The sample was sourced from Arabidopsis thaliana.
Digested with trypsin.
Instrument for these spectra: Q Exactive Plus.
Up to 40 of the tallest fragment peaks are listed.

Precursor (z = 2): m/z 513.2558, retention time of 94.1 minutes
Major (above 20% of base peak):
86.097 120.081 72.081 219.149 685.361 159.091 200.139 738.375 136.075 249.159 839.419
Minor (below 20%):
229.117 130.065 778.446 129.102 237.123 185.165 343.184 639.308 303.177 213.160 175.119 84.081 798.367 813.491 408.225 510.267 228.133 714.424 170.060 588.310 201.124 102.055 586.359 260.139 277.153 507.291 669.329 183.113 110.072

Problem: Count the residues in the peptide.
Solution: Length: 8 residues.

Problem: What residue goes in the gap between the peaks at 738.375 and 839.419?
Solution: gap=101.044; residue=threonine (T); residue mass=101.048

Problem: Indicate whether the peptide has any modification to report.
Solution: No modification to report.

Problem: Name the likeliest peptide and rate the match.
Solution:
1) WTVESFTR (0.99)

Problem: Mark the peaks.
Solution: imm(F) (120.081); imm(V) (72.081); imm(W) (159.091); y6 (738.375); y7 (839.419); y5 (639.308); y1 (175.119); y4 (510.267); imm(E) (102.055); a2 (260.139)

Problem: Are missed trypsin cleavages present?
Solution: No site was missed.

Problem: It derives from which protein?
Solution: (thale cress) hypothetical protein (AT9943_LOCUS7649, A0A7G2EBP1), residues 59 to 66; number of other genes with the same peptide: 9.

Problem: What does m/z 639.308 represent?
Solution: m/z 639.308, ion y5, the last 5 residues (ESFTR), charge 1+.